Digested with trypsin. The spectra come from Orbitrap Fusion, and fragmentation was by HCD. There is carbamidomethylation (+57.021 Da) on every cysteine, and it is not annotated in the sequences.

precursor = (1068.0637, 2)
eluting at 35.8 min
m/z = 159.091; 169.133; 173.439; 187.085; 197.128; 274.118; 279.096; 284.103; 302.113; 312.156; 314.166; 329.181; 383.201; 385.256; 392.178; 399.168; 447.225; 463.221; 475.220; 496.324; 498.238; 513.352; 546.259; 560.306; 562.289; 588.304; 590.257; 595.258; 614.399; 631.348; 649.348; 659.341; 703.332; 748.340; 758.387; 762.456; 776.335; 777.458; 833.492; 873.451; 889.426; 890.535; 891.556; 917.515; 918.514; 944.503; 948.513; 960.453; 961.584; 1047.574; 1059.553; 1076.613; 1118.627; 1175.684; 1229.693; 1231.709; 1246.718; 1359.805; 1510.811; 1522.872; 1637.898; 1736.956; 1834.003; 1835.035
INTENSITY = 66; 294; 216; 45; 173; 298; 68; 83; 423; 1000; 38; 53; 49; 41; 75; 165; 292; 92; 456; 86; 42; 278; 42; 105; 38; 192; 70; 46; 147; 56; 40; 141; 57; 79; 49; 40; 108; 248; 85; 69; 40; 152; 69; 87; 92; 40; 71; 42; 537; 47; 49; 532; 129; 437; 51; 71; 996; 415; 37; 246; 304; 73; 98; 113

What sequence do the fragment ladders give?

The precursor has m/z 1068.0637 and charge 2+, which gives a neutral mass of 2134.113 Da.

y series, reading in from the C-terminus, initial value water plus a proton (19.018):
y 513.352: +494.334 = a gap, not read here
y 614.399: +101.047 = T
y 777.458: +163.059 = Y
y 890.535: +113.077 = L/I
y 961.584: +71.049 = A
y 1076.613: +115.029 = D
y 1175.684: +99.071 = V
y 1246.718: +71.034 = A
y 1359.805: +113.087 = L/I
y 1522.872: +163.067 = Y
y 1637.898: +115.026 = D
y 1736.956: +99.058 = V
y 1834.003: +97.047 = P
What is left from the last y ion to MH+: 301.12 = tentatively D + W, order unknown

b ladder (N-terminus first), start = proton (1.007):
b2 302.113: +301.106 = tentatively D + W, order unknown
b3 399.168: +97.055 = P
b4 498.238: +99.070 = V
b6 776.335: +278.097 = tentatively D + Y, or F + M, order unknown
b7 889.426: +113.091 = L/I
b8 960.453: +71.027 = A

Combined: <gap 301.106>PVDYLAVDALYT<gap 494.334>. These steps give only the mass of each gap. I and L are not distinguished.

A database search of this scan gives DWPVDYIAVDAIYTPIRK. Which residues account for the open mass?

The gap of 301.106 is DW, calculated 301.106.
The gap of 494.334 is PIRK, calculated 494.333.
Peptide mass: 2134.110 Da (calculated).

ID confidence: 99%
Fragment ions: 159.091 is imm. W; 169.133 is PV-28 internal; 197.128 is PV internal; 274.118 is a2; 279.096 is DY internal; 284.103 is b2-18; 302.113 is b2; 312.156 is PVD internal; 399.168 is b3; 463.221 is DYIA internal; 475.220 is PVDY internal; 496.324 is y4-17; 498.238 is b4; 513.352 is y4; 588.304 is PVDYI internal; 595.258 is b5-18; 614.399 is y5; 659.341 is PVDYIA internal; 776.335 is b6; 777.458 is y6; 889.426 is b7; 890.535 is y7; 917.515 is y16^2; 960.453 is b8; 961.584 is y8; 1059.553 is p-17^2; 1076.613 is y9; 1175.684 is y10; 1229.693 is y11-17; 1246.718 is y11; 1359.805 is y12; 1522.872 is y13; 1637.898 is y14; 1736.956 is y15; 1834.003 is y16